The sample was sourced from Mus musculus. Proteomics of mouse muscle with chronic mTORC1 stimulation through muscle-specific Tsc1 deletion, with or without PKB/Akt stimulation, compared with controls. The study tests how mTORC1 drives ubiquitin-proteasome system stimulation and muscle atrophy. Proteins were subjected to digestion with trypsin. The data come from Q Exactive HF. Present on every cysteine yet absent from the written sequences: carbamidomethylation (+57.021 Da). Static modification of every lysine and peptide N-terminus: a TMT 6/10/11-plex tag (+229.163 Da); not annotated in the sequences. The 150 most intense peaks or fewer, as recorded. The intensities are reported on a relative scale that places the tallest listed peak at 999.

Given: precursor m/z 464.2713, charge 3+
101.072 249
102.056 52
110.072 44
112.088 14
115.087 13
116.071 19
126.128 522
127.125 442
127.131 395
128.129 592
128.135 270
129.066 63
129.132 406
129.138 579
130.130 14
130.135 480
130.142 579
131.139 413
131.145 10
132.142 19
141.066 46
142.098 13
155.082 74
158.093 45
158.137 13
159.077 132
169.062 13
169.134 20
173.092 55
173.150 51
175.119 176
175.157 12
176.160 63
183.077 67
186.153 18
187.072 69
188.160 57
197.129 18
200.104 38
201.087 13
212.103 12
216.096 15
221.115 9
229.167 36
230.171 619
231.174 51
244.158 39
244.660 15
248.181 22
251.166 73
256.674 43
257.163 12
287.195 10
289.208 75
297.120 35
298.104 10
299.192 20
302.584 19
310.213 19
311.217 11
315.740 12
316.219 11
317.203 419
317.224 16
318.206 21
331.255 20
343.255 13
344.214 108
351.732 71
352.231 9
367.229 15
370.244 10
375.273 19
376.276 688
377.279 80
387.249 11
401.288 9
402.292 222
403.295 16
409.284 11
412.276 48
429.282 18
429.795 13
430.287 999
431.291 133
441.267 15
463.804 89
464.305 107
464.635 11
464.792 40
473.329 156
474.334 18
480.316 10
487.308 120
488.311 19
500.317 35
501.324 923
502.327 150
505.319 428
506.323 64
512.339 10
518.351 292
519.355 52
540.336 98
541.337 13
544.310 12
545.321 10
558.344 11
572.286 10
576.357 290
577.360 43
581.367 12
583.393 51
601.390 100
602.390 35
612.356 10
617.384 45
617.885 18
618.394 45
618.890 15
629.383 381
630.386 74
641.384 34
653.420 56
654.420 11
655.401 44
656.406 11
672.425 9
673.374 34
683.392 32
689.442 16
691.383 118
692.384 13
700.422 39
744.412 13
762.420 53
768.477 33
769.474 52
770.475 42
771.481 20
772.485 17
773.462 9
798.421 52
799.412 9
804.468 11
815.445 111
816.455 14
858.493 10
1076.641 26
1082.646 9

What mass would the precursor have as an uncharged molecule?
M = (m/z − 1.00728) × 3 = 1389.792 Da.

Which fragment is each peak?
376.276 [y1], 505.319 [y2], 576.357 [y3], 691.383 [y4], 762.420 [y5], 317.203 [b1], 430.287 [b2], 501.324 [b3], 629.383 [b4], 700.422 [b5], 815.445 [b6], 487.308 [y2-H2O], 244.158 [y2-H2O++], 558.344 [y3-H2O], 673.374 [y4-H2O], 744.412 [y5-H2O], 412.276 [b2-H2O], 612.356 [b4-NH3], 683.392 [b5-NH3], 798.421 [b6-NH3], 289.208 [a1], 402.292 [a2], 473.329 [a3], 601.390 [a4], 672.425 [a5], 159.077 [internal AD-CO], 173.092 [internal AE-CO], 183.077 [internal AE-H2O], 187.072 [internal AD], 200.104 [internal AQ], 201.087 [internal AE], 101.072 [imm. Q], 102.056 [imm. E], 230.171 [tag ion], 126.128 [reporter], 127.125 [reporter], 127.131 [reporter], 128.129 [reporter], 128.135 [reporter], 129.132 [reporter], 129.138 [reporter], 130.130 [reporter], 130.135 [reporter], 130.142 [reporter], 131.139 [reporter], 131.145 [reporter], 132.142 [reporter iso1], 231.174 [tag ion iso1], 244.660 [y2-H2O++ iso1], 318.206 [b1 iso1], 377.279 [y1 iso1], 403.295 [a2 iso1], 431.291 [b2 iso1], 474.334 [a3 iso1], 488.311 [y2-H2O iso1], 502.327 [b3 iso1], 506.323 [y2 iso1], 577.360 [y3 iso1], 602.390 [a4 iso1], 630.386 [b4 iso1], 692.384 [y4 iso1], 816.455 [b6 iso1]

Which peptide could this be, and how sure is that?
SLAQADAEK
Probability correct: 99%
Next best: none

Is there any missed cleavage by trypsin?
Zero missed sites.